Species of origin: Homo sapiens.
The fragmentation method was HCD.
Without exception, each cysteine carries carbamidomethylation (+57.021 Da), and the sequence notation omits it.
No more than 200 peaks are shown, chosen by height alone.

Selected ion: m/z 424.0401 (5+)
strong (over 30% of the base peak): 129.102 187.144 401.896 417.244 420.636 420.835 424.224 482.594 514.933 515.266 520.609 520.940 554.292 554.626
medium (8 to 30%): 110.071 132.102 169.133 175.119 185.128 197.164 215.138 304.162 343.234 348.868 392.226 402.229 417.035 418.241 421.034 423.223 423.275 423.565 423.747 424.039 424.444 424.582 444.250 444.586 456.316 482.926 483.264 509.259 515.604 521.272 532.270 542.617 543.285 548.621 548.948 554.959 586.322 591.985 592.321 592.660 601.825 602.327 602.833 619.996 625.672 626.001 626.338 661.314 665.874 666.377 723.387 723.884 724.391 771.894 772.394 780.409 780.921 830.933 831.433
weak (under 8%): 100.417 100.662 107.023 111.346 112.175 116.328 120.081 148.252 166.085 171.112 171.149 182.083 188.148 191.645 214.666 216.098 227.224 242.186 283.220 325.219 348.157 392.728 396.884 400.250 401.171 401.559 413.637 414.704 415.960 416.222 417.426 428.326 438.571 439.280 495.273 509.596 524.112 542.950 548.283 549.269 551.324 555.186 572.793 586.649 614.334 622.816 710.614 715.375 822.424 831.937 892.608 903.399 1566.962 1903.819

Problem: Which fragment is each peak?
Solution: 175.119 is y1 +R, 304.162 is y2 +E, 417.244 is y3 +I, 532.270 is y4 +D, 661.314 is y5 +E, 601.825 is y10^2, 401.559 is y10^3, 665.874 is y11^2 +K, 444.250 is y11^3, 723.387 is y12^2 +D, 482.594 is y12^3, 780.409 is y13^2 +N, 520.609 is y13^3, 830.933 is y14^2 +T, 554.292 is y14^3, 591.985 is y15^3 +I, 625.672 is y16^3 +T, 242.186 is b2 +KI, 343.234 is b3 +T, 456.316 is b4 +I, 771.894 is y13-NH3^2, 822.424 is y14-NH3^2, 325.219 is b3-H2O, 428.326 is a4, 420.636 is precursor-NH3^5, 424.039 is precursor^5, 187.144 is internal IT-CO, 215.138 is internal IT, 216.098 is internal TN, 188.148 is internal IT-CO M+1, 420.835 is precursor-NH3^5 M+1, 421.034 is precursor-NH3^5 M+2, 444.586 is y11^3 M+1, 482.926 is y12^3 M+1, 483.264 is y12^3 M+2, 520.940 is y13^3 M+1, 521.272 is y13^3 M+2, 554.626 is y14^3 M+1, 554.959 is y14^3 M+2, 592.321 is y15^3 M+1, 592.660 is y15^3 M+2, 602.327 is y10^2 M+1, 602.833 is y10^2 M+2, 626.001 is y16^3 M+1, 626.338 is y16^3 M+2, 666.377 is y11^2 M+1, 723.884 is y12^2 M+1, 724.391 is y12^2 M+2, 772.394 is y13-NH3^2 M+1, 831.433 is y14^2 M+1, 831.937 is y14^2 M+2

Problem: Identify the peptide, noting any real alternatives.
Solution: KITITNDKGRLSKEDIER (probable)

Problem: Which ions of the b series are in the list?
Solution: b2, b3 and b4.